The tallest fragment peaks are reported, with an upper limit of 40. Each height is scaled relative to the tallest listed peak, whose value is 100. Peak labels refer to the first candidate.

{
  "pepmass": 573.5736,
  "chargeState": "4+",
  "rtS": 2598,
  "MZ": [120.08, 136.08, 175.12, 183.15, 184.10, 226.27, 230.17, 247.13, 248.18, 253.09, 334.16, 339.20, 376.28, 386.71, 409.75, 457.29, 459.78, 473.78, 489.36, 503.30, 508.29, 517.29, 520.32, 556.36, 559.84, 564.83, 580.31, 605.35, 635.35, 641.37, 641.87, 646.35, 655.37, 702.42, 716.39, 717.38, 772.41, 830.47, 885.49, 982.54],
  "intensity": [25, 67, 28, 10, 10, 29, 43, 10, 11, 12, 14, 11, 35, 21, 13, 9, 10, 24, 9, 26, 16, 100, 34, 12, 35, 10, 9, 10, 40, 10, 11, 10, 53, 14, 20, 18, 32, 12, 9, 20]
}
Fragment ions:
| m/z | ion |
|---|---|
| 120.08 | imm(F) |
| 136.08 | imm(Y) |
| 175.12 | y1 |
| 230.17 | whole tag |
| 253.09 | internal HD |
| 386.71 | y6²⁺ |
| 409.75 | b3²⁺ |
| 473.78 | b4²⁺ |
| 503.30 | y4-NH3 |
| 508.29 | b5-H2O²⁺ |
| 517.29 | b5²⁺ |
| 520.32 | y4 |
| 564.83 | b6-H2O²⁺ |
| 635.35 | y5 |
| 655.37 | b7²⁺ |
| 772.41 | y6 |
| 885.49 | y7 |
| 982.54 | y8 |
Peptide candidates:
1. [TMT6plex]-K[TMT6plex]AC[Carbamidomethyl]QSIYPLHDVFVR	99%
Modifications: a TMT 6/10/11-plex tag on the N-terminus, a TMT 6/10/11-plex tag on K1 and carbamidomethylation on C3; Mass error: -0.4 ppm; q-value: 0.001; Protein's organism: Homo sapiens; Measured neutral mass: 2290.265 Da; Cleavage: one end was not made by the enzyme; Stretches of unproven order: K1-C3, I6-Y7, V12-V14

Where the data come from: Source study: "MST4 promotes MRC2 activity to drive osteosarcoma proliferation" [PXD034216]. The sample was obtained from Homo sapiens. Conditions of this sample: strain: SaOS-2; material: osteosarcoma cells; tmt mix: MST4 overexpression and empty vector control, three replicates each. Digestion was done with trypsin. The mass spectrometer used was Orbitrap Fusion, with HCD as the fragmentation method.